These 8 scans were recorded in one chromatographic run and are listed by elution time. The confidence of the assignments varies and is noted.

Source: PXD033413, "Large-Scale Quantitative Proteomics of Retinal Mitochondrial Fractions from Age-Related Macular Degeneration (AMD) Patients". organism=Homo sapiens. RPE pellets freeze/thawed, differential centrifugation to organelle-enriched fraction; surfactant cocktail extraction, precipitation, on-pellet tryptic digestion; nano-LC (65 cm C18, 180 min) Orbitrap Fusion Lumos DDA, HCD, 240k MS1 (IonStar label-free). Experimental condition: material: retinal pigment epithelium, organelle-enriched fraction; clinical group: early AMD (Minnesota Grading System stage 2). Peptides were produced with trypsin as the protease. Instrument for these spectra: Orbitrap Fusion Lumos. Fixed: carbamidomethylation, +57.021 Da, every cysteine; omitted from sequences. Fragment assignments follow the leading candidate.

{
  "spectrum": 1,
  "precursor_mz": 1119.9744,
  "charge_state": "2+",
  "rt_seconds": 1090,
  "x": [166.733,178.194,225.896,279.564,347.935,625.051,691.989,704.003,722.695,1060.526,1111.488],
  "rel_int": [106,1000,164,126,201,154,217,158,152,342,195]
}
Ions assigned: [(1060.526, "y9+")]
Leading candidate: ETSSGEDQESEPKTESENQK (possible)

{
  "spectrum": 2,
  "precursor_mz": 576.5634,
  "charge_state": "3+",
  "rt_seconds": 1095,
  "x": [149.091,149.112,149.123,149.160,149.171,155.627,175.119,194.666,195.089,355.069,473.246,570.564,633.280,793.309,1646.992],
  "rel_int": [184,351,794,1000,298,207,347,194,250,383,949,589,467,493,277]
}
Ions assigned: [(175.119, "y1+ +R"), (473.246, "y5+"), (633.280, "y6+ +C"), (793.309, "y7+ +C"), (570.564, "p-H2O+++"), (195.089, "int(GH)")]
Leading candidate: EACGHVSGHCCPGGSR (probable)

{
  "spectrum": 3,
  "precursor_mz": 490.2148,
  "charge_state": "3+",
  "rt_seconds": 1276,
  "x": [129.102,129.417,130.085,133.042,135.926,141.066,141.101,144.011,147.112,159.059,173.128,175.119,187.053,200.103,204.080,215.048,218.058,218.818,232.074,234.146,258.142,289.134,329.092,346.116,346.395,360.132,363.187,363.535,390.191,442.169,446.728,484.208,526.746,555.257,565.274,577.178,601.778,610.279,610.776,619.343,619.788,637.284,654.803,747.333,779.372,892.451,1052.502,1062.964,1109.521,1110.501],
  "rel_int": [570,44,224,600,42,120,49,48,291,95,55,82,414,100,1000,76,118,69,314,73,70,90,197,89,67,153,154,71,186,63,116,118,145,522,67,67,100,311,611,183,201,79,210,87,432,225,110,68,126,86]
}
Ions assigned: [(147.112, "y1+ +K"), (363.187, "y3+ +SE"), (619.343, "y6+ +KGA"), (779.372, "y7+ +C"), (390.191, "y7++"), (892.451, "y8+ +I"), (446.728, "y8++"), (1052.502, "y9+ +C"), (526.746, "y9++"), (1109.521, "y10+ +G"), (555.257, "y10++"), (654.803, "y12++ +AQ"), (232.074, "b2+ +CA"), (360.132, "b3+ +Q"), (577.178, "b5+ +GC"), (129.102, "y1-H2O+"), (130.085, "y1-NH3+"), (258.142, "y2-H2O+"), (610.279, "y11-H2O++"), (610.776, "y11-NH3++"), (133.042, "a1+"), (204.080, "a2+"), (484.208, "p-H2O+++"), (200.103, "int(AQ)"), (218.058, "int(GC)"), (289.134, "int(CK)"), (346.116, "int(QGC)")]
Leading candidate: CAQGCICKGASEK (confident)

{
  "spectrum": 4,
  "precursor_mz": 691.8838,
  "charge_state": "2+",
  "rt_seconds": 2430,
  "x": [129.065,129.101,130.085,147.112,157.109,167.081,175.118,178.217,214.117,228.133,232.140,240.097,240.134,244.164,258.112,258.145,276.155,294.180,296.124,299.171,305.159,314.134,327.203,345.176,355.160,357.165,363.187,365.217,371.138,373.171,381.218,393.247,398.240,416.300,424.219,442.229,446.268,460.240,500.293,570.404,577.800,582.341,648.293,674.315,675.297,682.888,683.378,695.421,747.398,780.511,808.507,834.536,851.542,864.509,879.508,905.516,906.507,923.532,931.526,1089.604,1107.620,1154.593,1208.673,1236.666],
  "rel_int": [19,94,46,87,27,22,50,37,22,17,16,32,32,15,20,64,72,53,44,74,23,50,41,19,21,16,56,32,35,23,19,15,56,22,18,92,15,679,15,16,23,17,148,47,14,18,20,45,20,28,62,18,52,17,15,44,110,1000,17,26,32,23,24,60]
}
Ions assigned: [(147.112, "y1+ +K"), (276.155, "y2+ +E"), (363.187, "y3+ +S"), (460.240, "y4+ +P"), (345.176, "y6++ +TQ"), (240.134, "b2+ +[Gln->pyro-Glu]-QK"), (398.240, "b8++"), (923.532, "b9+ +Q"), (1107.620, "b11+ +PS"), (1236.666, "b12+ +E"), (129.101, "y1-H2O+"), (130.085, "y1-NH3+"), (258.145, "y2-H2O+"), (442.229, "y4-H2O+"), (905.516, "b9-H2O+"), (906.507, "b9-NH3+"), (1089.604, "b11-H2O+"), (682.888, "p-H2O++"), (683.378, "p-NH3++"), (214.117, "int(GVG)"), (296.124, "int(PSE-H2O)"), (314.134, "int(PSE)"), (327.203, "int(GVGL)")]
Leading candidate: [Gln->pyro-Glu]-QKGVGLKTQPSEK (possible); else [Gln->pyro-Glu]-QKGVGLKTQPESK (unlikely)

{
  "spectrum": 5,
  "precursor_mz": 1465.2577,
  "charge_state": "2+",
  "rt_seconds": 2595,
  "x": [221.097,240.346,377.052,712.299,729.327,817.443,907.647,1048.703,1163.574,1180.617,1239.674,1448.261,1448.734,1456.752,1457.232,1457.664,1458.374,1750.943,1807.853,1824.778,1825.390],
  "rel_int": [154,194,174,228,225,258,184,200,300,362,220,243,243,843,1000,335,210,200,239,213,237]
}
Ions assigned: [(817.443, "y8+"), (729.327, "b6+"), (1180.617, "b10+"), (712.299, "b6-NH3+"), (1163.574, "b10-NH3+"), (1456.752, "p-NH3++")]
Leading candidate: QTFTHNPLLQPGKDNPPNIPSSSSKPK (possible)

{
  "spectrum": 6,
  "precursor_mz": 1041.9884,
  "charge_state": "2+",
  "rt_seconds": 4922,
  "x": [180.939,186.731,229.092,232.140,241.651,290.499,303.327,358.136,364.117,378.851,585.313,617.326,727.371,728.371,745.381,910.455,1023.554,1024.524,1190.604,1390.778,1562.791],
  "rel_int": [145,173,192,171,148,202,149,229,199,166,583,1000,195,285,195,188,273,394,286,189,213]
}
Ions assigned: [(585.313, "y5+"), (1190.604, "y10+"), (1562.791, "y14+"), (229.092, "b2+ +NN"), (358.136, "b3+ +E")]
Leading candidate: NNEYGDTVYTIEVPFHGK (probable)

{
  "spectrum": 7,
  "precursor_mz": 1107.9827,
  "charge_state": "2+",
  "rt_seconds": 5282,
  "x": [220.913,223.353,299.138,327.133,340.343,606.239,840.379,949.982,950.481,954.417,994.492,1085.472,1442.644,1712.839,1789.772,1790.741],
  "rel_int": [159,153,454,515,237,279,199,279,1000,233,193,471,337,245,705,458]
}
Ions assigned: [(840.379, "y7+"), (954.417, "y8+ +N"), (1085.472, "y9+ +M"), (1442.644, "y12+ +EEV"), (1789.772, "y15+ +PSY"), (327.133, "b2+ +YY"), (299.138, "a2+"), (606.239, "int(PSYEE)")]
Leading candidate: YYVPSYEEVMNTNYSEAR (probable)

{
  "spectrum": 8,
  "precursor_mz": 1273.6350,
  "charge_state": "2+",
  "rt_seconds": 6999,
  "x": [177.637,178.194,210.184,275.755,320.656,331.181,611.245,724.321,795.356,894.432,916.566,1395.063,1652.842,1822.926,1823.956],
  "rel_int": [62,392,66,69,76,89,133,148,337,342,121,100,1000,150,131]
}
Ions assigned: [(1652.842, "y15+"), (1822.926, "y17+ +AV"), (611.245, "b6+"), (724.321, "b7+ +L"), (795.356, "b8+ +A"), (894.432, "b9+ +V")]
Leading candidate: EEGSAHLAVPGVYFTCPLTGATLR (possible)